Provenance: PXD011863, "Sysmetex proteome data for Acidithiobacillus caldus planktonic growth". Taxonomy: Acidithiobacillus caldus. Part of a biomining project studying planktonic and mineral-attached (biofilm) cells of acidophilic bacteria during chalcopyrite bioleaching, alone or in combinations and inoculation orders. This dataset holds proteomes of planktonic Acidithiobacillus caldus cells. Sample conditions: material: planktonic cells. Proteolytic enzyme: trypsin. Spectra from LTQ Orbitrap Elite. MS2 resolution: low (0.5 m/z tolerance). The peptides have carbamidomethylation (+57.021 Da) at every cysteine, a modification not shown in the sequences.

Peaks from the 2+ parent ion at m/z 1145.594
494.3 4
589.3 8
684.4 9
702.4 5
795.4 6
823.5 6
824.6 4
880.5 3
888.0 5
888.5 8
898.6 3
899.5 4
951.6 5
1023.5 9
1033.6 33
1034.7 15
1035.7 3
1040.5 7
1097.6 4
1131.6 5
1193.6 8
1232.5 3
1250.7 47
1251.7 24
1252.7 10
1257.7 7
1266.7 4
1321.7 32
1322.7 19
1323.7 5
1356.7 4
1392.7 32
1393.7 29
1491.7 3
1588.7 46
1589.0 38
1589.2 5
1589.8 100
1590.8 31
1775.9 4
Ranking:
- LIN(deam)SSWPVAAGCPLTLDIFSK | favoured
Peak identities: 494.3 (y4); 823.5 (y7); 1033.6 (y9); 1193.6 (y10); 1250.7 (y11); 1321.7 (y12); 1392.7 (y13); 1491.7 (y14); 1588.7 (y15); 888.0 (y16²⁺); 702.4 (b6); 898.6 (b8); 1040.5 (b10); 1097.6 (b11); 1257.7 (b12); 1232.5 (y11-H2O); 684.4 (b6-H2O); 880.5 (b8-H2O); 951.6 (b9-H2O); 1023.5 (b10-NH3); 824.6 (y7 M+1); 1034.7 (y9 M+1); 1251.7 (y11 M+1); 1322.7 (y12 M+1); 1393.7 (y13 M+1)